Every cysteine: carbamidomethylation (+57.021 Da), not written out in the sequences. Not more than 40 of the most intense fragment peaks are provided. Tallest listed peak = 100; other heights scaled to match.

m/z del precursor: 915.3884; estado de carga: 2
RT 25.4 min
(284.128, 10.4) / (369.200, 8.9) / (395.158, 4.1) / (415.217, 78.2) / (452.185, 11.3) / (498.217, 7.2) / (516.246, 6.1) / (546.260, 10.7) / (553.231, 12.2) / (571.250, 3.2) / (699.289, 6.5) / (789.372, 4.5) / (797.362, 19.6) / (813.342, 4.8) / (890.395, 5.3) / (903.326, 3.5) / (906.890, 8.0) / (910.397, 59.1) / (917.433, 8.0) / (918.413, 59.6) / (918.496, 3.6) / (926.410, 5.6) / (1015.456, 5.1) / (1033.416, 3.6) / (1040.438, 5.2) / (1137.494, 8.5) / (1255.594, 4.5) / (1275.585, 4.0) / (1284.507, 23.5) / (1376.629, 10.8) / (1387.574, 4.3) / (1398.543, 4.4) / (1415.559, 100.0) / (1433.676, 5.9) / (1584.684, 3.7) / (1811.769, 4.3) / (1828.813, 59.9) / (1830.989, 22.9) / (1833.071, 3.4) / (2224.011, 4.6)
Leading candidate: SHCIAEVENDEMPADL
Chance of being right: 0.90
Mods: only the fixed ones | Formula: C74H116N20O30S2 | Calculated monoisotopic mass: 1828.7608 Da | Mass error: +0.8 ppm | Bond coverage: 6 of 15 | Protein: Albumin (ALB, P02768) | Organism: Homo sapiens
Peak annotations: {"415.217": "y4", "546.260": "y5", "1033.416": "y9", "498.217": "b4", "797.362": "b7", "926.410": "b8", "1040.438": "b9", "1284.507": "b11", "1415.559": "b12", "1398.543": "b12-NH3", "699.289": "b12-H2O 2+", "906.890": "precursor-NH3 2+"}

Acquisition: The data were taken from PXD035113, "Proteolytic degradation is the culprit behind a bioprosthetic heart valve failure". Sample origin: Homo sapiens. Proteolysis: trypsin. Spectra were acquired on maXis.